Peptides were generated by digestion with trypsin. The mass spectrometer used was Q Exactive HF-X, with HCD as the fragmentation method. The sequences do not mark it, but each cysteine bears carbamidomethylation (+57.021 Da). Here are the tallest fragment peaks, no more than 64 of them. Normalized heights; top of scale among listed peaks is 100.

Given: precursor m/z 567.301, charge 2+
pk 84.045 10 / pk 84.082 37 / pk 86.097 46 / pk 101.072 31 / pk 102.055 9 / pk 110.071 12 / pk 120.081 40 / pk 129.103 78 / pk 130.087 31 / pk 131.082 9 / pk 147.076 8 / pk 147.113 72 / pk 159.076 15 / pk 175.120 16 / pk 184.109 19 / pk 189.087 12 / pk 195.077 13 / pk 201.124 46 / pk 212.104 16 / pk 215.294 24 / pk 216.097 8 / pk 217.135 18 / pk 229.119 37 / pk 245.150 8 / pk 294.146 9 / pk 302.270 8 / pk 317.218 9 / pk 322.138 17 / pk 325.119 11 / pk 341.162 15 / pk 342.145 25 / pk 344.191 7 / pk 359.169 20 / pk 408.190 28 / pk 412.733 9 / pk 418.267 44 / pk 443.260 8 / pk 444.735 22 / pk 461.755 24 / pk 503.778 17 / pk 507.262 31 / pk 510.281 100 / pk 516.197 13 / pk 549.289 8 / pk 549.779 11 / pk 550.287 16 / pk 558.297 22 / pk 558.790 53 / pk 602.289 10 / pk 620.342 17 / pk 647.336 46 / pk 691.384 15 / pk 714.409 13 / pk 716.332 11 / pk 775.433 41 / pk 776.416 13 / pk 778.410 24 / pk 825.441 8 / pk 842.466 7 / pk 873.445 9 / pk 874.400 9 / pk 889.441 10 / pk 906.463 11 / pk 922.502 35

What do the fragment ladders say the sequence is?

The uncharged mass of the precursor at m/z 567.301 (2+) is 1132.587 Da.

y ions: C-terminus first, starting mass water plus a proton (19.018):
y1 147.113: +128.095 = K
y3 317.218: +170.105 = a gap consistent with A + V, or G + L/I
y4 418.267: +101.049 = T
y6 647.336: +229.069 = a gap consistent with D + N
y7 775.433: +128.097 = K
y8 922.502: +147.069 = F
Going from the last y ion to the whole peptide (MH+): 211.09 = a gap consistent with N + P

Series: b; read from: N-terminus; start: a proton (1.007):
b2 212.104: +211.097 = a gap consistent with N + P
b3 359.169: +147.065 = F
b 716.332: +357.163 = residues not identified by this step
b 874.400: +158.068 = a gap consistent with A + S, or G + T
Delta (MH+ - H2O - last b): 241.18 = a gap consistent with K + L/I

Joining the ladders at b 874.400 and y 317.218: 57.02 = G
Joining the ladders at b 874.400 and y 147.113: 113.09 = L/I

Putting the steps together: (211.097 Da)FK(229.069 Da)TGLK. This is not a full sequence. Any L could be I.

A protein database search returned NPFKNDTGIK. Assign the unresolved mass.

211.097: NP, 211.096 by calculation
229.069: ND, 229.070 by calculation
Total: 1132.588 Da calculated, 1132.587 Da from the precursor.

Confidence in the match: 0.99
Identified fragments: 84.08 immonium K-NH3, 86.10 immonium L/I, 120.08 immonium F, 129.10 y1-H2O+, 130.09 y1-NH3+, 131.08 internal TG-CO, 147.11 y1+, 159.08 internal TG, 184.11 a2+, 195.08 b2-NH3+, 212.10 b2+, 317.22 y3+, 341.16 b3-H2O+, 342.15 b3-NH3+, 359.17 b3+, 418.27 y4+, 461.76 y8++, 510.28 y9++, 558.30 precursor-H2O++, 558.79 precursor-NH3++, 647.34 y6+, 716.33 b6+, 775.43 y7+, 874.40 b8+, 922.50 y8+
Another precursor seems to contribute: VEQSAIVNM[Oxidation]K, charge 2, m/z 567.79; its peaks: 229.12 b2+, 294.15 y2+, 408.19 y3+, 507.26 y4+, 620.34 y5+, 691.38 y6+, 778.41 y7+